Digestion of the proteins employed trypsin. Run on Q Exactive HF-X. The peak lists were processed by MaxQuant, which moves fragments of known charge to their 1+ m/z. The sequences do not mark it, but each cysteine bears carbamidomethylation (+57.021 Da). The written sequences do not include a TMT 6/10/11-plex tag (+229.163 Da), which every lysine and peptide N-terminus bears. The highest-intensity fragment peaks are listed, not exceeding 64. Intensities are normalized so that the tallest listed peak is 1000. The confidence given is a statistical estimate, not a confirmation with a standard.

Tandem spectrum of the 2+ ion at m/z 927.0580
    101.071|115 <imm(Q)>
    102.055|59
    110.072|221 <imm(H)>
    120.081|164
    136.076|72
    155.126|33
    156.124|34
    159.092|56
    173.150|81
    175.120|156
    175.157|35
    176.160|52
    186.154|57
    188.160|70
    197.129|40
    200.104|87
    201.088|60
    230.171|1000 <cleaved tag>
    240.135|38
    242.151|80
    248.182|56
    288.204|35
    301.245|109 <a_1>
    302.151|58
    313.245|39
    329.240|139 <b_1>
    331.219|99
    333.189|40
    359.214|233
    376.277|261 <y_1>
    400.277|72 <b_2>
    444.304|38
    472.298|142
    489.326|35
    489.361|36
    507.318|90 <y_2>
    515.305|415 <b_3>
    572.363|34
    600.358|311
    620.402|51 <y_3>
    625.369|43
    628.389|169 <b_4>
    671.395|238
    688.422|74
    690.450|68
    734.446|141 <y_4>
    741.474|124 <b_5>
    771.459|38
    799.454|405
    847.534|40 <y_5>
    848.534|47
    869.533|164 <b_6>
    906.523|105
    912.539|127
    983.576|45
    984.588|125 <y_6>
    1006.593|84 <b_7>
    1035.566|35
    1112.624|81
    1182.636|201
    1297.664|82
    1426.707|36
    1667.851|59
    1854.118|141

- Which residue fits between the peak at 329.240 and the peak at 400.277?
  With a residue mass of 71.037, alanine (A) matches the gap of 71.037.

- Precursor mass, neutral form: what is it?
  Subtract 1.00728 from the m/z and multiply the result by 2: 1852.101 Da.

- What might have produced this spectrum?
  VADLLQHINLMK - 99%

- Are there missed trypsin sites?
  None.